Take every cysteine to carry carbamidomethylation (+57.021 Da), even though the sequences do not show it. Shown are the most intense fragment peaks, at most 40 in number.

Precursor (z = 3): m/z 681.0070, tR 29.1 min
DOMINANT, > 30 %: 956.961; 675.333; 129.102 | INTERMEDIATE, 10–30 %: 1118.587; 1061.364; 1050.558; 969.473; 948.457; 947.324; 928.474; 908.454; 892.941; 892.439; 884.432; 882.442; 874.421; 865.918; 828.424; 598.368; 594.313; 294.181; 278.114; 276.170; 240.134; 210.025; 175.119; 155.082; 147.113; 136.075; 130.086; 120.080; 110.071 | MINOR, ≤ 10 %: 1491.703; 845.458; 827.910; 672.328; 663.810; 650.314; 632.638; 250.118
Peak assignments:
147.113	y1
294.181	y2
928.474	y7
827.910	y13++
892.439	y14++
956.961	y15++
672.328	b5
874.421	b14++
129.102	y1-H2O
130.086	y1-NH3
276.170	y2-H2O
948.457	y15-NH3++
240.134	b2-H2O
663.810	b11-NH3++
865.918	b14-NH3++
675.333	parent-NH3+++
120.080	imm. F
892.941	y14++ isotope
Ranking:
1. KEEERPNMVETFKEFK (confidence 90%)
Chemical formula: C90H141N23O29S; Cleavages seen: 7 of 15; From protein: Transcription termination/antitermination protein NusA (nusA, A0A0H5AZ70); Observed mass: 2039.999 Da

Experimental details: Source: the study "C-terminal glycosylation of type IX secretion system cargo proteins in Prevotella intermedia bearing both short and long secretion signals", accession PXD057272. The sample was prepared from Prevotella intermedia ATCC 25611 = DSM 20706. Conditions of this sample: strain: ATCC 25611; medium: brain-heart infusion and tryptic soy broth with hemin, vitamin K and cysteine; time: 24 h growth. The proteins had been digested by trypsin. Instrument = Orbitrap Fusion Lumos.